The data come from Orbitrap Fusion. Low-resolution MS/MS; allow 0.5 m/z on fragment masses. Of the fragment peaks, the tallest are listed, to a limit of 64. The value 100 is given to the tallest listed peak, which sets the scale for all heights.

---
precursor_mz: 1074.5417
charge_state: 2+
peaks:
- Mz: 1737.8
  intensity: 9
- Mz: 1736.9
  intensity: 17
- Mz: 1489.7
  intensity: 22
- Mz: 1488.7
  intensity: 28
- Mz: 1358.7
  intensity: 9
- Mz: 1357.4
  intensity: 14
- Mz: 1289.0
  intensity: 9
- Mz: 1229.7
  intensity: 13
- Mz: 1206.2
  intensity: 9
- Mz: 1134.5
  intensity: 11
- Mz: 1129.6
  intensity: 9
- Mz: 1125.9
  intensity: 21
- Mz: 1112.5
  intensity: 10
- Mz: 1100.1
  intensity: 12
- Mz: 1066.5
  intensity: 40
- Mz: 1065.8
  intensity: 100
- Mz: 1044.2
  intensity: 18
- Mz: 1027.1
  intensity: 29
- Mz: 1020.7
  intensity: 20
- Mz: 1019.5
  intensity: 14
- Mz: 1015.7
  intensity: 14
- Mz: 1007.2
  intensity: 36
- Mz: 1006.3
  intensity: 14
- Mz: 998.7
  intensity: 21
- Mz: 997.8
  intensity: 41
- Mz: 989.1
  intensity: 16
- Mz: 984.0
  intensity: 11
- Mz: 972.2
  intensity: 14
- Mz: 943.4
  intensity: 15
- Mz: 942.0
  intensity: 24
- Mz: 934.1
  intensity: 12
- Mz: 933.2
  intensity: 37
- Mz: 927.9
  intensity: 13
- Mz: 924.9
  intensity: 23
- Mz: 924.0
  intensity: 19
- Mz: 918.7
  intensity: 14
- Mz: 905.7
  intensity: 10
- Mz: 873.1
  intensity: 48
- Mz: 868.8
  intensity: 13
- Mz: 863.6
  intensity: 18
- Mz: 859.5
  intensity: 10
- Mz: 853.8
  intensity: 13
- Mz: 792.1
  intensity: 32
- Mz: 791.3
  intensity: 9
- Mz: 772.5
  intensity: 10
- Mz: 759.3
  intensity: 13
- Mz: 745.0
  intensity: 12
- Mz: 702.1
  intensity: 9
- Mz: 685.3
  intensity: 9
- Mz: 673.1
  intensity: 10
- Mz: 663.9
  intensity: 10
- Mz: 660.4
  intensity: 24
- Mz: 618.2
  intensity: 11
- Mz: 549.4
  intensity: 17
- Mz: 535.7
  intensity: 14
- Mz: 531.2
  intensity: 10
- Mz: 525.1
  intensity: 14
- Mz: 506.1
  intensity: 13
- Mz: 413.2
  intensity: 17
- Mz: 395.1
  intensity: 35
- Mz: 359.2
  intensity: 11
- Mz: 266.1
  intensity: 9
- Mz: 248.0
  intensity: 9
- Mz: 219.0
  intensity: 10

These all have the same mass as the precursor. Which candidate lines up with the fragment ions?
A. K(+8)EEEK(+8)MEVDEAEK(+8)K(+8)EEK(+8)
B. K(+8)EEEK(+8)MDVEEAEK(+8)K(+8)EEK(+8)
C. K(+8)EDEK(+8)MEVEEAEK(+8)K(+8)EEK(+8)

Select A (K(+8)EEEK(+8)MEVDEAEK(+8)K(+8)EEK(+8)). The counts of b and y ions that match are 18 for A, 16 for B and 10 for C.

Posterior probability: 0.99
What each peak is: b2 = 266.1, b3 = 395.1, y3 = 413.2, y4 = 549.4, b5 = 660.4, y5 = 685.3, y12++ = 745.0, b6 = 791.3, b15++ or y15-H2O++ = 933.2, y15++ = 942.0, b16++ or y16-H2O++ = 997.8, b8 = 1019.5, precursor-H2O++ = 1065.8, precursor-NH3++ = 1066.5, y9 = 1129.6, b9 = 1134.5, y12 = 1488.7, y12 iso1 = 1489.7, y14-NH3 = 1736.9, y14-NH3 iso1 = 1737.8